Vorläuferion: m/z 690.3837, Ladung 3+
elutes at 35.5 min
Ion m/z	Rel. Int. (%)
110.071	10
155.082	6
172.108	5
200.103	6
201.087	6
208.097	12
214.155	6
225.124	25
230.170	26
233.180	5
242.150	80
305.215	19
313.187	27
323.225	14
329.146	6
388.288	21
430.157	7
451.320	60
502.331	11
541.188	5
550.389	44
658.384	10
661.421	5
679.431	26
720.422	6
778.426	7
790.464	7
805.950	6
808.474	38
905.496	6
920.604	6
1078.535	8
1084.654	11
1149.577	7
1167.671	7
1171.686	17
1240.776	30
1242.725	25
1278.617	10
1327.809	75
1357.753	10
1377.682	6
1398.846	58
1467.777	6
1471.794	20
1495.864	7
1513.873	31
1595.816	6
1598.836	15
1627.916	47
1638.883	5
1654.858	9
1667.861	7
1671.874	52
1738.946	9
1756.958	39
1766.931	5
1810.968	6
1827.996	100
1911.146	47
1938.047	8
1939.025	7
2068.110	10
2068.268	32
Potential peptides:
  LQAENDASK[+304.2071]EEVK[+304.2071], near certain, 99%
Elemental formula: C76[13C]14H151N19[15N]4O31 | Theoretical neutral mass: 2068.1297 Da | Explained intensity: 65% | Backbone bonds with an ion: 11 of 12 | Protein: Kinesin-1 heavy chain (Kif5b, Q2PQA9) | Residues: 477-489 | Protein's organism: Rattus norvegicus
Fragment ions: 451.32 is y1 +K[+304.2071] | 550.39 is y2 +V | 679.43 is y3 +E | 808.47 is y4 +E | 1240.78 is y5 +K[+304.2071] | 1327.81 is y6 +S | 1398.85 is y7 +A | 1513.87 is y8 +D | 1627.92 is y9 +N | 1756.96 is y10 +E | 1828.00 is y11 +A | 242.15 is b2 +LQ | 313.19 is b3 +A | 661.42 is y3-H2O | 790.46 is y4-H2O | 1495.86 is y8-H2O | 805.95 is y9-NH3^2+ | 1738.95 is y10-H2O | 1810.97 is y11-NH3 | 905.50 is y11-H2O^2+ | 1938.05 is y12-H2O | 1939.03 is y12-NH3 | 225.12 is b2-NH3 | 214.16 is a2 | 172.11 is internal-QA-CO | 200.10 is internal-QA | 201.09 is internal-AE | 329.15 is internal-QAE | 430.16 is internal-AEND | 720.42 is internal-ASK[+304.2071]E | 778.43 is internal-SK[+304.2071]EE | 305.22 is cleaved tag

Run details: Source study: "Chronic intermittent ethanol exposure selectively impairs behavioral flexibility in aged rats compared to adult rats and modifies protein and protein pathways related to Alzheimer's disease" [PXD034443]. Organism(s): Rattus norvegicus. Experimental condition: material: hippocampus; time: young adult (8 weeks old at start); tmt mix: ethanol gavage and water gavage rats; fraction: 11. The enzyme used for digestion was trypsin. The peptides were measured on Q Exactive HF.